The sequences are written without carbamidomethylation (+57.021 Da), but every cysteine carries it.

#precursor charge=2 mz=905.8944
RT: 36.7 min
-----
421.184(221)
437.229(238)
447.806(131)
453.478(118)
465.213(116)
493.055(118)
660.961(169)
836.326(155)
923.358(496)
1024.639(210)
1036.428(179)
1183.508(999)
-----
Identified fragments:
* 421.18 = y3 +NCK
* 836.33 = y7
* 923.36 = y8 +S
* 1036.43 = y9 +I
* 1183.51 = y10 +F
* 465.21 = b4
Proposed peptides:
* YGPFYFISGNEDNCK: good
Modifications: only the fixed ones
Molecular formula: C82H111N19O26S
Precursor mass error: +4.1 ppm
Explained intensity: 69%
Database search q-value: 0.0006
Precursor neutral mass: 1809.774 Da

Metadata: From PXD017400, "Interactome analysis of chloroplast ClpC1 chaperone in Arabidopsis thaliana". The sample analysed here came from Arabidopsis thaliana. The sample: material: rosette leaf, StrepTactin affinity eluate. Proteins were subjected to digestion with trypsin. Acquisition was done on Q Exactive.